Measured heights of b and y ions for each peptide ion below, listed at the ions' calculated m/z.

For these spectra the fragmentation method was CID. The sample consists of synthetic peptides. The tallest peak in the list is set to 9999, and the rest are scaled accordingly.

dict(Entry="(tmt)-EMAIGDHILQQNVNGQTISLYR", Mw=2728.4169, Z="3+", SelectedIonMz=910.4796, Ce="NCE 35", peak_list=[(338.182, 700, "y2"), (359.213, 500, "b1"), (376.719, 400, "y6^2"), (451.266, 600, "y3"), (469.259, 600, "y8^2"), (490.253, 800, "b2"), (492.245, 8798, "b7^2"), (526.280, 200, "y9^2"), (538.298, 4299, "y4"), (548.787, 7402, "b8^2"), (561.290, 1600, "b3"), (605.329, 3401, "b9^2"), (651.382, 1400, "y5"), (669.358, 4099, "b10^2"), (674.374, 1999, "b4"), (696.865, 200, "y12^2"), (731.396, 900, "b5"), (733.387, 5898, "b11^2"), (752.430, 3200, "y6"), (760.894, 400, "y13^2"), (790.409, 8100, "b12^2"), (817.436, 1000, "y14^2"), (839.943, 9999, "b13^2"), (846.423, 9198, "b6"), (873.979, 200, "y15^2"), (880.489, 900, "y7"), (896.964, 1200, "b14^2"), (925.475, 1200, "b15^2"), (937.510, 3899, "y8"), (942.508, 1899, "y16^2"), (983.482, 3501, "b7"), (989.504, 3401, "b16^2"), (1000.021, 300, "y17^2"), (1028.532, 200, "y18^2"), (1040.028, 1400, "b17^2"), (1051.553, 8700, "y9"), (1085.074, 200, "y19^2"), (1096.566, 5097, "b8"), (1120.593, 300, "y20^2"), (1140.086, 1100, "b19^2"), (1150.621, 3200, "y10"), (1186.113, 400, "y21^2"), (1196.628, 900, "b20^2"), (1209.650, 2099, "b9"), (1264.664, 4499, "y11"), (1278.160, 1999, "b21^2"), (1337.708, 800, "b10"), (1392.723, 3000, "y12"), (1465.767, 200, "b11"), (1520.782, 2099, "y13"), (1633.866, 1999, "y14"), (1678.878, 100, "b13"), (1746.950, 200, "y15")])

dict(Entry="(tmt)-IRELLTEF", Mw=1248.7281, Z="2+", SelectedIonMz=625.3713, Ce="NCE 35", peak_list=[(343.254, 200, "b1"), (371.245, 500, "b4^2"), (396.177, 100, "y3"), (427.787, 800, "b5^2"), (454.248, 200, "y7^2"), (478.311, 1999, "b6^2"), (499.355, 300, "b2"), (509.261, 100, "y4"), (542.832, 9999, "b7^2"), (628.398, 200, "b3"), (741.482, 400, "b4"), (854.566, 1200, "b5"), (907.488, 300, "y7"), (955.614, 600, "b6"), (1084.656, 600, "b7")])

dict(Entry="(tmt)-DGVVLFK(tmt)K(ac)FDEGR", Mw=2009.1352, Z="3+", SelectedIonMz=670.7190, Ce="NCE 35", peak_list=[(232.140, 700, "y2"), (345.197, 500, "b1"), (361.183, 2400, "y3"), (402.219, 200, "b2"), (501.287, 600, "b3"), (575.825, 100, "y7^2"), (600.355, 600, "b4"), (609.387, 600, "b7^2"), (623.278, 200, "y5"), (649.359, 1400, "y8^2"), (694.439, 800, "b8^2"), (705.901, 300, "y9^2"), (713.440, 400, "b5"), (755.435, 400, "y10^2"), (767.974, 700, "b9^2"), (793.384, 200, "y6"), (804.969, 200, "y11^2"), (825.487, 9999, "b10^2"), (833.480, 1100, "y12^2"), (860.508, 100, "b6"), (890.008, 2400, "b11^2"), (918.519, 800, "b12^2"), (1150.642, 100, "y7")])

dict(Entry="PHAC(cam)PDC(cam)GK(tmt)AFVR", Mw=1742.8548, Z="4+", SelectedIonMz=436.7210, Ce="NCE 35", peak_list=[(175.119, 220, "y1"), (211.132, 220, "y3^2"), (233.597, 439, "b4^2"), (235.119, 549, "b2"), (246.650, 659, "y4^2"), (274.187, 879, "y2"), (282.123, 220, "b5^2"), (283.855, 110, "y5^3"), (306.156, 330, "b3"), (339.637, 3405, "b6^2"), (356.206, 1758, "y7^3"), (394.548, 879, "y8^3"), (418.197, 2417, "b9^3"), (419.652, 4724, "b7^2"), (421.256, 7250, "y3"), (425.279, 2087, "y5^2"), (426.899, 4394, "y9^3"), (441.876, 220, "b10^3"), (448.163, 879, "b8^2"), (453.790, 6811, "y6^2"), (466.187, 2966, "b4"), (480.243, 989, "y10^3"), (490.899, 659, "b11^3"), (492.293, 4724, "y4"), (503.922, 330, "y11^3"), (523.922, 330, "b12^3"), (533.805, 9999, "y7^2"), (563.240, 220, "b5"), (591.319, 549, "y8^2"), (626.792, 879, "b9^2"), (639.845, 659, "y9^2"), (662.310, 330, "b10^2"), (678.266, 549, "b6")])